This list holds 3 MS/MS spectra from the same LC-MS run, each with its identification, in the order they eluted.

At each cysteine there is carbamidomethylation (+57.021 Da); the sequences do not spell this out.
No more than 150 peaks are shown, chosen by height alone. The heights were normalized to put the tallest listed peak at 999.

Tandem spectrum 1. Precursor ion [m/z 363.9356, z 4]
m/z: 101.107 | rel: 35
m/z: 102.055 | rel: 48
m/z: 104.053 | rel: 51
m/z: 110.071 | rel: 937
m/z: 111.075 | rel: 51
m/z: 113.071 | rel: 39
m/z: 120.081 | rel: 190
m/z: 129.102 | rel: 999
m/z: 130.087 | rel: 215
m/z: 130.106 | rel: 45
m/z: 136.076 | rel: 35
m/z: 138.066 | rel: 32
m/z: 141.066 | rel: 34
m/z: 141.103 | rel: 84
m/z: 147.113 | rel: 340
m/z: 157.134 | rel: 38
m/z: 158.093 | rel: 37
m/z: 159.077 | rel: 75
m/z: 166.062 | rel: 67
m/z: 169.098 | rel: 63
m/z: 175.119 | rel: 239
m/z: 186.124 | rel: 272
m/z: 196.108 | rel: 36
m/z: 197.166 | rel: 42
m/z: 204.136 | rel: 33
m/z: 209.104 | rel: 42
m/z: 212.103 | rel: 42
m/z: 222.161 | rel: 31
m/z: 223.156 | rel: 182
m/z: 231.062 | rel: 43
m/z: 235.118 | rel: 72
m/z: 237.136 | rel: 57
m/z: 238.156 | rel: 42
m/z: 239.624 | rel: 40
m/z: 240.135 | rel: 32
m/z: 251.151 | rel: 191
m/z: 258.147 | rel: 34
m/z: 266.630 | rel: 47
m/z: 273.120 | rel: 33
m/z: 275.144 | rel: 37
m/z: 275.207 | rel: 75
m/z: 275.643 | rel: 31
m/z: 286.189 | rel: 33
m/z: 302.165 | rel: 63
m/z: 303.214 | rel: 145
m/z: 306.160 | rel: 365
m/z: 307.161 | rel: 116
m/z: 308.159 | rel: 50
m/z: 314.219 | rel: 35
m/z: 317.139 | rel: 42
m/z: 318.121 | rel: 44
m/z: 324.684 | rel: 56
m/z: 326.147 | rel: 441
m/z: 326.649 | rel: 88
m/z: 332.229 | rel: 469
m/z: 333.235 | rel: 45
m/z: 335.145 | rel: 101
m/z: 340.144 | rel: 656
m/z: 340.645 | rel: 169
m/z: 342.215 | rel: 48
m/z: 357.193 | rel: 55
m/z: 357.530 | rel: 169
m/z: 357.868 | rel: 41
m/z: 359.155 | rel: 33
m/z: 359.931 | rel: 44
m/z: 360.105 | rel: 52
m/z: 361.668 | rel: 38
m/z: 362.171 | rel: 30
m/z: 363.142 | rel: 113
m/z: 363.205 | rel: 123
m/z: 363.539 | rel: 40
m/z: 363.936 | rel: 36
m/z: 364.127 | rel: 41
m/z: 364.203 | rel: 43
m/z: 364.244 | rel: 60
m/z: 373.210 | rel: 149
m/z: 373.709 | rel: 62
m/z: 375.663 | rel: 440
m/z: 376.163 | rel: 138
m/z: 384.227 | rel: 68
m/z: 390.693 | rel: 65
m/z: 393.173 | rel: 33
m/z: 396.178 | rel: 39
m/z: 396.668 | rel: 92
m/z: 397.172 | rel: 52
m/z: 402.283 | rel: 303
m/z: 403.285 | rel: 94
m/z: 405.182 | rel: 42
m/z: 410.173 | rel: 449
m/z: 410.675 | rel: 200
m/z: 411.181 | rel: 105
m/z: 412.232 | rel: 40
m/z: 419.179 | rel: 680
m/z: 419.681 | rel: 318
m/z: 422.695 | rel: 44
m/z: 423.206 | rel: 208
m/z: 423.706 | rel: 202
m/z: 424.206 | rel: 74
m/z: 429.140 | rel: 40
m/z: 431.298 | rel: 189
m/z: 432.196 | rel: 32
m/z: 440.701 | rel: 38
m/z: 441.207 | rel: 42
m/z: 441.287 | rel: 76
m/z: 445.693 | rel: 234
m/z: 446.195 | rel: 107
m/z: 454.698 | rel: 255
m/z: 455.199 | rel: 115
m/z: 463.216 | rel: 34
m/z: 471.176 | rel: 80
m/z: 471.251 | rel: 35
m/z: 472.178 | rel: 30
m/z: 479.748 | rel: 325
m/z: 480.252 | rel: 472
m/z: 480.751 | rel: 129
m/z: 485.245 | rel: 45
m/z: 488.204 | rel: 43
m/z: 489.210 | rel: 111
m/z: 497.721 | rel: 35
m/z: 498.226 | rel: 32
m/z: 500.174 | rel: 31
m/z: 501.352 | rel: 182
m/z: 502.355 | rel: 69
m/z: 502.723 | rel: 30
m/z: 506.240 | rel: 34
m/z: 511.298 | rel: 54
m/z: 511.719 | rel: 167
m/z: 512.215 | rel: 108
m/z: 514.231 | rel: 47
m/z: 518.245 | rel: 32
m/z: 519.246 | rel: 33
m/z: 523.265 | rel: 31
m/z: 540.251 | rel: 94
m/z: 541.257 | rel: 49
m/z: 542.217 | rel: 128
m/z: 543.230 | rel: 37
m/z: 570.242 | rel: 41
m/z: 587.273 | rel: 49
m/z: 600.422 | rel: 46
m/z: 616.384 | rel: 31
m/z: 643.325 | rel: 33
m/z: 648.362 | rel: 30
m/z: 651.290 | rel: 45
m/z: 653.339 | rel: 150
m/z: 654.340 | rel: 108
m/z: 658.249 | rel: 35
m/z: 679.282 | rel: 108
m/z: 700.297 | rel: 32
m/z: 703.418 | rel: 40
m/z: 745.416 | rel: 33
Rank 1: HLCMHASANVGKK 99%
Theoretical neutral mass: 1451.7126 Da
Precursor error: +0.5 ppm
Share of listed intensity explained: 51%
Backbone bonds with an ion: 10 of 12
Precursor neutral mass: 1451.713 Da
Peptide ends: one end was not made by the enzyme
Fragment assignments:
y1+	147.113
y2+	275.207
y3+	332.229
y4+	431.298
y6+	616.384
b2+	251.151
b4+	542.217
b5+	679.282
b5++	340.144
b6++	375.663
b7++	419.179
b8++	454.698
b9++	511.719
y1-H2O+	129.102
y1-NH3+	130.087
y3-H2O+	314.219
b3-H2O+	393.173
b7-H2O++	410.173
b8-H2O++	445.693
a2+	223.156
a4+	514.231
a5+	651.290
p++++	363.936
int AS-H2O	141.066
int AS	159.077
int GK	186.124
int HA	209.104
int SAN	273.120
int CMH	429.140
int CMHA	500.174
immonium K	101.107
immonium M	104.053
immonium H	110.071
immonium H isotope	111.075
y1-H2O+ isotope	130.106
y3+ isotope	333.235
b5++ isotope	340.645
b6++ isotope	376.163
b7-H2O++ isotope	410.675
b7++ isotope	419.681
b8-H2O++ isotope	446.195
b8++ isotope	455.199

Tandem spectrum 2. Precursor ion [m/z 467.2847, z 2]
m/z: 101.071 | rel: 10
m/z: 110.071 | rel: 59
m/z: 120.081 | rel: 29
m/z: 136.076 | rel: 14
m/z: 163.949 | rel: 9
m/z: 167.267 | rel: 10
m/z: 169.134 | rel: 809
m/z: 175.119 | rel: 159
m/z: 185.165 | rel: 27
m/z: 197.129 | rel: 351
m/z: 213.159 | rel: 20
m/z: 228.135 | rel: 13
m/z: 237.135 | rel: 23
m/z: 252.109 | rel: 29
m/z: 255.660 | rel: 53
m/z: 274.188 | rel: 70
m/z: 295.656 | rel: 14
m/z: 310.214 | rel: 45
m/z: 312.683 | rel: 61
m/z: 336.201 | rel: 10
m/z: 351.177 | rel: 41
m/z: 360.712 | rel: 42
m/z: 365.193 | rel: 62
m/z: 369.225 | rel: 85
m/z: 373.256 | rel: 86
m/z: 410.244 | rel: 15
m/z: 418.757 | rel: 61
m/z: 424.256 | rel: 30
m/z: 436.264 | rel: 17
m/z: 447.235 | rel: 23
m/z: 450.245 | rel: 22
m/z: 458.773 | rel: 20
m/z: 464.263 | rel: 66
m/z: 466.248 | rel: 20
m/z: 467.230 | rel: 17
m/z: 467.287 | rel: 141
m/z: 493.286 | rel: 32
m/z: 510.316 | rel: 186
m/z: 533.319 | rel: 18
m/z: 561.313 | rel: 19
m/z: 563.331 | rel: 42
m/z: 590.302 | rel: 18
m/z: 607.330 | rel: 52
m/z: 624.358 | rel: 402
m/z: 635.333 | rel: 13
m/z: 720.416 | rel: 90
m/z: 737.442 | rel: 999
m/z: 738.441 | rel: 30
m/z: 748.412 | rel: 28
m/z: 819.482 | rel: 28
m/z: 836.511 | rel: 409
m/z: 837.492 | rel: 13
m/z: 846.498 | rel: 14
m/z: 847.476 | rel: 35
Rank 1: PVLNHVVR 99%
Theoretical neutral mass: 932.5556 Da
Precursor error: -0.8 ppm
Share of listed intensity explained: 93%
Backbone bonds with an ion: 7 of 7
Precursor neutral mass: 932.555 Da
Peptide ends: one end was not made by the enzyme
Fragment assignments:
y1+	175.119
y2+	274.188
y3+	373.256
y4+	510.316
y4++	255.660
y5+	624.358
y5++	312.683
y6+	737.442
y6++	369.225
y7+	836.511
y7++	418.757
b2+	197.129
b3+	310.214
b4+	424.256
b5+	561.313
y4-NH3+	493.286
y5-NH3+	607.330
y6-NH3+	720.416
y6-NH3++	360.712
y7-NH3+	819.482
y7-NH3++	410.244
a2+	169.134
a5+	533.319
p-NH3++	458.773
p++	467.287
int VL-CO	185.165
int VL	213.159
int LN	228.135
int HV	237.135
int NH	252.109
int HVV	336.201
int NHV	351.177
int LNH	365.193
int NHVV	450.245
int VLNH	464.263
immonium H	110.071
y6+ isotope	738.441

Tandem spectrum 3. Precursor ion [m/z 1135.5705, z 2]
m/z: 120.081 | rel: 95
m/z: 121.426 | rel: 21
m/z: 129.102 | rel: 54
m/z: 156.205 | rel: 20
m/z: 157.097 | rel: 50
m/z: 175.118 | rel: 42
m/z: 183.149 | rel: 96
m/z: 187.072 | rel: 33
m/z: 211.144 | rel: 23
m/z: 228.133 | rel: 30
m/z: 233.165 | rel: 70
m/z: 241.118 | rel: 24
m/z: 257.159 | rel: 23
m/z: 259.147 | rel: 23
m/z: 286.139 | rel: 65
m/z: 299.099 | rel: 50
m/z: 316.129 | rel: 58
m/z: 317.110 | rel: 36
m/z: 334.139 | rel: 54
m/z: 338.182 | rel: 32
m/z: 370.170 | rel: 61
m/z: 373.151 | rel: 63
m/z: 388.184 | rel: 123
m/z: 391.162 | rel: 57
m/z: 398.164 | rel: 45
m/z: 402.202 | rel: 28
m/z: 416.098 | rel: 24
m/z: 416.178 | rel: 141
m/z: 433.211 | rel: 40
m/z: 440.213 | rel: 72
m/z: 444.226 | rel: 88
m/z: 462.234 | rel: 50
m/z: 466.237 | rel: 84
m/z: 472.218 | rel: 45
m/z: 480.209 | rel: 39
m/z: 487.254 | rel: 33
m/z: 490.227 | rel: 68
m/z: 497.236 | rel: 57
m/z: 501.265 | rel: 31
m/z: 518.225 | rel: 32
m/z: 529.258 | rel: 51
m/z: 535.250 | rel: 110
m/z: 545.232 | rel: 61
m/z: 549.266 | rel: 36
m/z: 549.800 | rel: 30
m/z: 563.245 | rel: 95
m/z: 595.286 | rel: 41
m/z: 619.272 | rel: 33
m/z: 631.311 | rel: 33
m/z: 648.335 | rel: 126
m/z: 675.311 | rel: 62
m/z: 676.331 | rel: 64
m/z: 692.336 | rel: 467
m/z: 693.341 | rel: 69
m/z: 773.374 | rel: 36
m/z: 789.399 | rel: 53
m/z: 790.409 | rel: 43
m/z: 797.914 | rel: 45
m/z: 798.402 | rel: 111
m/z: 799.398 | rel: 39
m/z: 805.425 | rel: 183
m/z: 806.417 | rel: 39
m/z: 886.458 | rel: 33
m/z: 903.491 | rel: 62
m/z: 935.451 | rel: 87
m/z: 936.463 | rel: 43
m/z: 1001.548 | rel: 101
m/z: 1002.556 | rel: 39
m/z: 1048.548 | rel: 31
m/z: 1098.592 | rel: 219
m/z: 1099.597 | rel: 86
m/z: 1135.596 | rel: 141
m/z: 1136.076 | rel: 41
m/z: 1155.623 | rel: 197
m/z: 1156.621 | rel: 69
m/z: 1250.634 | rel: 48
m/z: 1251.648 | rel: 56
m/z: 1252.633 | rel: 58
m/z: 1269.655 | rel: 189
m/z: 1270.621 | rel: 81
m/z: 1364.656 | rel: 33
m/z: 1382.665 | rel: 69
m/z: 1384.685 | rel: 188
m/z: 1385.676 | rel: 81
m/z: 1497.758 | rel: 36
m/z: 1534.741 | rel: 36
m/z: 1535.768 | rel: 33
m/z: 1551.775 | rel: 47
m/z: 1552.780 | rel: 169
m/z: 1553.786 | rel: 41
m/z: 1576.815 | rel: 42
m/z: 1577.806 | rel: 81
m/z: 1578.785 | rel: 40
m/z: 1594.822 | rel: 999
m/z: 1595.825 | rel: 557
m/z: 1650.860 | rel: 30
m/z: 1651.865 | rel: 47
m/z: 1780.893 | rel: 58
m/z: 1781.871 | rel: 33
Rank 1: VFN[+0.9840]GSGIPIDNGPPVLPEQYR 90%
Theoretical neutral mass: 2269.1379 Da
Precursor error: -5.0 ppm
Share of listed intensity explained: 61%
Backbone bonds with an ion: 14 of 20
Precursor neutral mass: 2269.126 Da
Fragment assignments:
y1+	175.118
y2+	338.182
y3+	466.237
y4+	595.286
y5+	692.336
y6+	805.425
y8+	1001.548
y9+	1098.592
y10+	1155.623
y11+	1269.655
y12+	1384.685
y13+	1497.758
y14+	1594.822
y14++	797.914
b6+	563.245
b7+	676.331
b8+	773.374
b9+	886.458
y5-NH3+	675.311
y11-H2O+	1251.648
y11-NH3+	1252.633
y14-H2O+	1576.815
y14-NH3+	1577.806
y14-NH3++	789.399
b6-H2O+	545.232
a6+	535.250
a7+	648.335
int IP-CO	183.149
int IP	211.144
int N[+0.9840]GSG	317.110
int PIDN	440.213
int PIDNG	497.236
int PEQY	518.225
immonium F	120.081
y5+ isotope	693.341
y8+ isotope	1002.556
y9+ isotope	1099.597
y10+ isotope	1156.621
y14+ isotope	1595.825

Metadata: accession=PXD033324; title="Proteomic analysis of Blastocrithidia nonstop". Proteomic analysis of the trypanosomatid Blastocrithidia nonstop (strain p57), which uses an unusual genetic code, was carried out to confirm that in-frame stop codons are translated. there are no comparison groups. Cell pellets lysed in SDT buffer, FASP digestion with trypsin; nanoLC on C18 (100 min gradient) coupled to an Orbitrap Elite, data-dependent top 10 HCD MS/MS. Conditions of this sample: organism: Blastocrithidia nonstop; strain: p57; material: cells; extract: tryptic peptides (FASP). Proteins were digested with trypsin. Instrument and fragmentation method: LTQ Orbitrap Elite, HCD.